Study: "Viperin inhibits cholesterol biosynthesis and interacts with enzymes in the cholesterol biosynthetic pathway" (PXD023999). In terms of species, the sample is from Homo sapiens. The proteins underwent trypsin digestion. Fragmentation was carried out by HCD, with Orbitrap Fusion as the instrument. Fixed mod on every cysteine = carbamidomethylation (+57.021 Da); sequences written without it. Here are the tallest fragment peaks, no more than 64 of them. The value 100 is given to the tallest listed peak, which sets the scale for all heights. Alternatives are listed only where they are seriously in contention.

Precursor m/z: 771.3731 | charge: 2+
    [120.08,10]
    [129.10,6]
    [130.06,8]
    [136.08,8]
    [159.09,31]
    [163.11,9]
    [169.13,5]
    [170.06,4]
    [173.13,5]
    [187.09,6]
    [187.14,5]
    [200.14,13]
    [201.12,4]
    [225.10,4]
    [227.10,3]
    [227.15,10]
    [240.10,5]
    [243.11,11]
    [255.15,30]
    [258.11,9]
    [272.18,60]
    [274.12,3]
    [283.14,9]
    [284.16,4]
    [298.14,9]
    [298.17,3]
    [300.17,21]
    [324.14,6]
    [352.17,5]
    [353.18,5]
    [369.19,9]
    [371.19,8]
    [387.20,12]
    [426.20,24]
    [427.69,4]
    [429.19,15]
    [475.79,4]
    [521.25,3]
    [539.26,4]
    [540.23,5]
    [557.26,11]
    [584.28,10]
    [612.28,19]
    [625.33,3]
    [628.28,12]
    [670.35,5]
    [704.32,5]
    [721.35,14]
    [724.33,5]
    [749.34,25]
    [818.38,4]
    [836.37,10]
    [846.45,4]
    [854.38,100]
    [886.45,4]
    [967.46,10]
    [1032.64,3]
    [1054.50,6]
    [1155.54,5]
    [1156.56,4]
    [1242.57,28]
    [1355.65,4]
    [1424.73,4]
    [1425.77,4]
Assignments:
y2 +HS	243.11
y3 +W	429.19
y5 +AQ	628.28
y7 +PE	854.38
y7^2+	427.69
y8 +I	967.46
y9 +S	1054.50
y10 +T	1155.54
y11 +S	1242.57
y12 +L	1355.65
b2 +WL	300.17
b3 +S	387.20
y2-H2O	225.10
y7-H2O	836.37
b3-H2O	369.19
b6-H2O	670.35
a2	272.18
int LS-CO	173.13
int LS	201.12
int PE	227.10
int PEA	298.14
int SIP	298.17
int WH	324.14
int PEAQ	426.20
int PEAQW	612.28
int PEAQWH	749.34
imm W	159.09
Interpretation: WLSTSIPEAQWHS
Confidence in the match: almost certain
Runners-up: none close
Mods: none | Molecular formula: C71H100N18O21 | Precursor mass error: +0.4 ppm | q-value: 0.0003 | Protein match: Fatty acid synthase (FASN, P49327) | Position in protein: 712-724 | Neutral mass: 1540.732 Da | Termini: one end was not made by the enzyme | Stretches of unproven order: P7-E8, A9-Q10, H12-S13